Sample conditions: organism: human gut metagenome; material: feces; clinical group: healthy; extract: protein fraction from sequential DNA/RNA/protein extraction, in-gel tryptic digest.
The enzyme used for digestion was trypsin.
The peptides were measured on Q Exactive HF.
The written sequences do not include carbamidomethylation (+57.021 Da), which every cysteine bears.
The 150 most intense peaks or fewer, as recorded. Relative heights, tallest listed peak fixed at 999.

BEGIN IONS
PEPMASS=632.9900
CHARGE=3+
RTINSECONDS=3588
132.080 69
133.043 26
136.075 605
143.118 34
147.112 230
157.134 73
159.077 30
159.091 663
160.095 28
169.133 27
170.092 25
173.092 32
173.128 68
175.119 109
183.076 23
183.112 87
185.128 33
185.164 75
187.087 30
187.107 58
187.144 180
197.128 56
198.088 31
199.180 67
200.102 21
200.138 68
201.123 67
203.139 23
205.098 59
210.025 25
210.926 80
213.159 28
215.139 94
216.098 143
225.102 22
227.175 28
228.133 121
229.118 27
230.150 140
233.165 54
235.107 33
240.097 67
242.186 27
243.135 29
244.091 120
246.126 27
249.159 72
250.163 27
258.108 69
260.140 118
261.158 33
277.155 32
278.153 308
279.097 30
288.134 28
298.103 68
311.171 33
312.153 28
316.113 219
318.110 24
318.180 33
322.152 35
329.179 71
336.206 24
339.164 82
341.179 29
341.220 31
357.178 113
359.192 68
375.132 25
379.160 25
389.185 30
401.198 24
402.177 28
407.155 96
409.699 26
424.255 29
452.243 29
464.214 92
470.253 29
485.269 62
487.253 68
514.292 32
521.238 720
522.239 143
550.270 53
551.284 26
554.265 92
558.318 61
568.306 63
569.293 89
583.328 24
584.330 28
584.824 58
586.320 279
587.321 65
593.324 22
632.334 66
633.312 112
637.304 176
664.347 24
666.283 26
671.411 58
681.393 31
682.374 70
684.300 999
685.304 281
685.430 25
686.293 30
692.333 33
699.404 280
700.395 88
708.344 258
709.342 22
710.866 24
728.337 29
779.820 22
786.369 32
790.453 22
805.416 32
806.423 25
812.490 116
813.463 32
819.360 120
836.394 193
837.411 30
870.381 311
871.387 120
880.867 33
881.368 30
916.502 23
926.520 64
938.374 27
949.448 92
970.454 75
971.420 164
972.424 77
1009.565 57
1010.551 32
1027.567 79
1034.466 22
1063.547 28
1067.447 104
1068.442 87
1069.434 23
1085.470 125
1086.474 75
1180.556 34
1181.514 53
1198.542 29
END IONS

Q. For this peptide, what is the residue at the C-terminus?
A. Lysine (K)

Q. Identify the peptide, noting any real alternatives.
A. TKEQVILNTWYGGEMK (near certain, 99%)

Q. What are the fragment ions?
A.
136.075 imm. Y
147.112 y1
159.091 imm. W
160.095 imm. W 13C
185.164 int VI-CO
198.088 int NT-H2O
199.180 int IL-CO
200.138 int QV-CO
213.159 int VI
216.098 int NT
227.175 int IL
228.133 int QV
230.150 b2
240.097 int EQ-H2O
244.091 int GGE
258.108 int EQ
260.140 y2-H2O
278.153 y2
288.134 int TW
311.171 int LNT-H2O
318.110 int GEM
329.179 int LNT
339.164 int EQV-H2O
341.179 b3-H2O
341.220 int QVI
357.178 int EQV
359.192 b3
375.132 int GGEM
389.185 y3-H2O
402.177 int NTW
407.155 int YGGE
464.214 y4
485.269 int KEQV
487.253 b4
514.292 b9^2+
521.238 y5
522.239 y5 13C
568.306 b5-H2O
569.293 b5-NH3
586.320 b5
587.321 b5 13C
666.283 y6-H2O
671.411 a6
681.393 b6-H2O
682.374 b6-NH3
684.300 y6
685.304 y6 13C
699.404 b6
812.490 b7
870.381 y7
871.387 y7 13C
926.520 b8
971.420 y8
972.424 y8 13C
1009.565 b9-H2O
1010.551 b9-NH3
1027.567 b9
1067.447 y9-H2O
1068.442 y9-H2O 13C
1085.470 y9
1086.474 y9 13C
1180.556 y10-H2O
1181.514 y10-NH3
1198.542 y10

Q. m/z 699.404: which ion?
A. Ion b6 is the peak at m/z 699.404: the first 6 residues (TKEQVI), charge 1+.